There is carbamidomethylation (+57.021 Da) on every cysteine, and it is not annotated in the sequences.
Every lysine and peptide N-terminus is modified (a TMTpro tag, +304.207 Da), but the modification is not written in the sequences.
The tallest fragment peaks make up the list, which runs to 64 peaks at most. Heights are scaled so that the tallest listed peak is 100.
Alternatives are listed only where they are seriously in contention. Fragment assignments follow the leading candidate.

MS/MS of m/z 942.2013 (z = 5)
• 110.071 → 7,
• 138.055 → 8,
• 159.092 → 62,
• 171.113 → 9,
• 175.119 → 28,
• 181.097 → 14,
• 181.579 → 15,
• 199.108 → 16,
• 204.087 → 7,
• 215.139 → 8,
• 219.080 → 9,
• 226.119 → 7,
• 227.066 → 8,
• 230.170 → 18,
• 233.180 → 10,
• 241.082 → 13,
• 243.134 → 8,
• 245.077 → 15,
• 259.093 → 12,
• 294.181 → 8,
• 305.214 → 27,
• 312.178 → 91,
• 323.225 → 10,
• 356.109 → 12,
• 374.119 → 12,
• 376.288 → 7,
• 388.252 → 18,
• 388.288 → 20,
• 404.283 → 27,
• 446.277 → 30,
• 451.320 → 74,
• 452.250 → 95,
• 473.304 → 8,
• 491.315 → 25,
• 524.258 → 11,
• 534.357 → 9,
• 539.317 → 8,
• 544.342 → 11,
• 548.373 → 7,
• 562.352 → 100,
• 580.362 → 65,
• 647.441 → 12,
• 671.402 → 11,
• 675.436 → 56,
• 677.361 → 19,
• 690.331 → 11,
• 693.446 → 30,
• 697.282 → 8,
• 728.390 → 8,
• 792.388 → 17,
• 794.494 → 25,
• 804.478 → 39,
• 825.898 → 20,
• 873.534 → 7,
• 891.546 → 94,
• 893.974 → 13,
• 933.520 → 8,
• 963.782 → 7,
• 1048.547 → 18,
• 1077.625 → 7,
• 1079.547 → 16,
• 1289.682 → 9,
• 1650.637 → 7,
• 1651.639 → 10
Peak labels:
| m/z | ion |
|---|---|
| 175.119 | y1 |
| 690.331 | y13++ |
| 452.250 | b1 |
| 110.071 | immonium H |
| 159.092 | immonium W |
| 305.214 | intact tag |
Possible peptides:
1. M[Oxidation]HCGADGEWLVPVGRCS[Phospho]CS[Phospho]AGFQERGDFCEGIQLAGGR	60%
2. another sequence or form	40%
Measured neutral mass: 4705.970 Da

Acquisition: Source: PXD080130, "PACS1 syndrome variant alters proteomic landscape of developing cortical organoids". organism=Homo sapiens. Experimental condition: material: cortical organoids. Proteins were proteolysed with trypsin. The mass spectrometer used was Orbitrap Fusion Lumos, with HCD as the fragmentation method.